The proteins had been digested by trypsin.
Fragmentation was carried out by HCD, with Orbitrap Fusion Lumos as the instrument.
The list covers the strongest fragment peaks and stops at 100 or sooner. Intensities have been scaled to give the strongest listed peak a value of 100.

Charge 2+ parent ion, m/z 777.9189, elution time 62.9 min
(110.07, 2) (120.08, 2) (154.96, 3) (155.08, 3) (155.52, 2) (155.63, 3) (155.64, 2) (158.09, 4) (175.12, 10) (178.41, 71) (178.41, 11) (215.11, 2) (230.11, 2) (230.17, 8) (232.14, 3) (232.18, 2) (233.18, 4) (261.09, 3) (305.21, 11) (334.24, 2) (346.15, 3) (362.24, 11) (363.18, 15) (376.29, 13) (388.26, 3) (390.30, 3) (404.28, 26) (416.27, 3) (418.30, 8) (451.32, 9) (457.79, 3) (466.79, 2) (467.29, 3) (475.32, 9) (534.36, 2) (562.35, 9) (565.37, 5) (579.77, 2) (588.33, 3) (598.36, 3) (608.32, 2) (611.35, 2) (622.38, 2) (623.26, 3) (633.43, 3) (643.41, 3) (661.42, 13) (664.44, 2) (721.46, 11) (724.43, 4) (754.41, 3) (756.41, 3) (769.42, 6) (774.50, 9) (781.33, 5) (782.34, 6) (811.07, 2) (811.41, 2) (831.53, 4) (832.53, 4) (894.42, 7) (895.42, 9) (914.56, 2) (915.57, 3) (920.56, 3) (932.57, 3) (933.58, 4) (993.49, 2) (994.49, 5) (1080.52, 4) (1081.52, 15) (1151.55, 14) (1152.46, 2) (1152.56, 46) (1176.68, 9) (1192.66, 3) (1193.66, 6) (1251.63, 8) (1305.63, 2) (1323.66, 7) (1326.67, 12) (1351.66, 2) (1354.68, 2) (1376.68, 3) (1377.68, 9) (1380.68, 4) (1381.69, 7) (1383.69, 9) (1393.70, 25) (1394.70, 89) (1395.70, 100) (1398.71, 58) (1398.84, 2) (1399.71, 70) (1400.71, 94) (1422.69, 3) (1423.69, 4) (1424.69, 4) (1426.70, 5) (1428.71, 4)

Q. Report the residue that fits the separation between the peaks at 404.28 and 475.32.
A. The gap comes to 71.04. The residue that fits is alanine (A), residue mass 71.04.

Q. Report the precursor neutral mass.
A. Taking the proton mass 1.00728 off the m/z and then multiplying by 2 gives 1553.823 Da.

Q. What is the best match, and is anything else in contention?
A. [TMTpro]-VASVLGTMEMGR
Chance of being right: 0.99
Runners-up: none close

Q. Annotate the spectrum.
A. y1 at 175.12 | y2 at 232.14 | y3 at 363.18 | y5 at 623.26 | y7 at 781.33 | y8 at 894.42 | y9 at 993.49 | y10 at 1080.52 | y11 at 1151.55 | b1 at 404.28 | b2 at 475.32 | b3 at 562.35 | b4 at 661.42 | b5 at 774.50 | b6 at 831.53 | b7 at 932.57 | b9 at 1192.66 | y1-NH3 at 158.09 | y2-NH3 at 215.11 | y3-NH3 at 346.15 | b4-H2O at 643.41 | b7-H2O at 914.56 | a1 at 376.29 | a3 at 534.36 | a4 at 633.43 | whole tag at 305.21 | b7-H2O M+1 at 915.57

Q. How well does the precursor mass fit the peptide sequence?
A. The computed m/z is 777.9188; the error is therefore +0.1 ppm.